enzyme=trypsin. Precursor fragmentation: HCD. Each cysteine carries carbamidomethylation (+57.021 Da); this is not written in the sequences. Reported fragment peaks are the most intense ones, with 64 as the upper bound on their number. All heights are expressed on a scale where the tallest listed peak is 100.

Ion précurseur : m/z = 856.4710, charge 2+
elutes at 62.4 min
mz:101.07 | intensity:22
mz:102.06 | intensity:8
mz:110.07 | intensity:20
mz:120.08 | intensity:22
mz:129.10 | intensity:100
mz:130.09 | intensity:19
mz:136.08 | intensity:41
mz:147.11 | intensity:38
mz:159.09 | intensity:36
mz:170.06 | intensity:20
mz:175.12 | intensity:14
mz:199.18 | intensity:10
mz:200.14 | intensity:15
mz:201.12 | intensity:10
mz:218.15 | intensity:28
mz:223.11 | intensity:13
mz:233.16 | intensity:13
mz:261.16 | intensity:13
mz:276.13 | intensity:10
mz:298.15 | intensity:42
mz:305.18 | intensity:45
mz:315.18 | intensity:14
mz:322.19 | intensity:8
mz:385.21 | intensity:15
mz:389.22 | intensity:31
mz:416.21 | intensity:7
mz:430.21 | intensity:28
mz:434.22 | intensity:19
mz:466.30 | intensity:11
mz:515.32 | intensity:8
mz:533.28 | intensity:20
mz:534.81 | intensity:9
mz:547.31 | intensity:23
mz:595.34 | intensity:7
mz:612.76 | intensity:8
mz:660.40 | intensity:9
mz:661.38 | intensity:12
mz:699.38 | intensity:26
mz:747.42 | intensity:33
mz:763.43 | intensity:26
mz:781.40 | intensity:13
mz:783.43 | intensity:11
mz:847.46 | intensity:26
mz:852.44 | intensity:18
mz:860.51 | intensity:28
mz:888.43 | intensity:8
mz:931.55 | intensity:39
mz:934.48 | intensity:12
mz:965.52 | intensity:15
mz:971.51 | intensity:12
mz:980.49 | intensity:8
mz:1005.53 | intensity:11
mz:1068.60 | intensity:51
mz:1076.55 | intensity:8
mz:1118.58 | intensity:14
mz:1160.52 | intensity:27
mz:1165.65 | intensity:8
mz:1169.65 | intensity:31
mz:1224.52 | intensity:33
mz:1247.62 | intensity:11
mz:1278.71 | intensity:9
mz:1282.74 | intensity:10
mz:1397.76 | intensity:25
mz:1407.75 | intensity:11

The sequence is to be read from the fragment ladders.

The precursor appears at m/z 856.4710 with charge 2+; its neutral mass is 1710.927 Da.

In the y series, reading runs from the C-terminus and begins at water plus a proton (19.018):
y1 147.11: +128.09 = K
y2 218.15: +71.04 = A
y3 305.18: +87.03 = S
y4 434.22: +129.04 = E
y5 547.31: +113.09 = L/I
y6 660.40: +113.09 = L/I
y7 747.42: +87.02 = S
y8 860.51: +113.09 = L/I
y9 931.55: +71.04 = A
y10 1068.60: +137.05 = H
y11 1169.65: +101.05 = T
y12 1282.74: +113.09 = L/I
y13 1397.76: +115.02 = D
Spacing between the final y ion and MH+: 314.17 = a gap that fits K + W (order open)

b ions, from the N-terminus, starting at a proton (1.007):
b2 315.18: +314.17 = a gap that fits K + W (order open)
b3 430.21: +115.03 = D
b(n) 781.40: +351.19 = a gap that this step does not resolve
b(n) 852.44: +71.04 = A
b(n) 965.52: +113.08 = L/I
b(n) 1165.65: +200.13 = a gap that fits L/I + S, or T + V (order open)

From these steps alone: [314.17]DLTHALSLLESAK. Any L could be I.

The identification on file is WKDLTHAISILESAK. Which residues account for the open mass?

314.17: WK, 314.174 by calculation
The whole peptide comes to 1710.930 Da, against 1710.927 measured.

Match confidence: 0.99
Peak annotations: 102.06 = imm(E), 110.07 = imm(H), 129.10 = y1-H2O, 130.09 = y1-NH3, 147.11 = y1, 159.09 = imm(W), 200.14 = y2-H2O, 201.12 = y2-NH3, 218.15 = y2, 298.15 = b2-NH3, 305.18 = y3, 315.18 = b2, 322.19 = HAI internal, 416.21 = y4-H2O, 430.21 = b3, 434.22 = y4, 534.81 = y10++, 547.31 = y5, 660.40 = y6, 699.38 = y13++, 747.42 = y7, 763.43 = y14++, 781.40 = b6, 847.46 = prec-H2O++, 852.44 = b7, 860.51 = y8, 931.55 = y9, 965.52 = b8, 1068.60 = y10, 1165.65 = b10, 1169.65 = y11, 1278.71 = b11, 1282.74 = y12, 1397.76 = y13, 1407.75 = b12